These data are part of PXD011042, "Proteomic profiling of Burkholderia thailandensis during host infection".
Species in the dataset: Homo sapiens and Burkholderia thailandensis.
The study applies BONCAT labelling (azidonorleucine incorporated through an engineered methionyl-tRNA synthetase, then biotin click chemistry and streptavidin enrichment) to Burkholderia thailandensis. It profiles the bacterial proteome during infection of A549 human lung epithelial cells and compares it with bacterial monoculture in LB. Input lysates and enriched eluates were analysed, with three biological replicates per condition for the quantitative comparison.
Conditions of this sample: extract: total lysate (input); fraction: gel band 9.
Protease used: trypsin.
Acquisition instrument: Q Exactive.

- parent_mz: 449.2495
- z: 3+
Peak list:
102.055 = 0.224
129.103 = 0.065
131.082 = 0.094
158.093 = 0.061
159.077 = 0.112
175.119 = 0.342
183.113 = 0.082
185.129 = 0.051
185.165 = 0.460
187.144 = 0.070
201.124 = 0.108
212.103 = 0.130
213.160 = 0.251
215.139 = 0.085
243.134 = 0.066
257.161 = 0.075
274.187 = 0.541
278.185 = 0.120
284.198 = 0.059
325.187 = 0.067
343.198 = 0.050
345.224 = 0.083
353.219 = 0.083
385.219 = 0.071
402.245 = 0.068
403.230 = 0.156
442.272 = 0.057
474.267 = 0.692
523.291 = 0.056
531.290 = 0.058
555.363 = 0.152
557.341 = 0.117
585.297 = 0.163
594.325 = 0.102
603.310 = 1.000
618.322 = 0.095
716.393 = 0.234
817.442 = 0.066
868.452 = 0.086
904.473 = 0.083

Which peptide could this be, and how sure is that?
#1 VLASASTLEAEVR, 0.99

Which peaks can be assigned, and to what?
175.12 -> y1; 274.19 -> y2; 403.23 -> y3; 474.27 -> y4; 603.31 -> y5; 716.39 -> y6; 817.44 -> y7; 904.47 -> y8; 213.16 -> b2; 284.20 -> b3; 158.09 -> y1-NH3; 257.16 -> y2-NH3; 385.22 -> y3-H2O; 585.30 -> y5-H2O; 353.22 -> b4-H2O; 185.17 -> a2; 131.08 -> internal AS-CO; 159.08 -> internal AS; 185.13 -> internal LA; 187.14 -> internal TL-CO; 215.14 -> internal TL; 243.13 -> internal LE; 343.20 -> internal LASA; 102.06 -> E immonium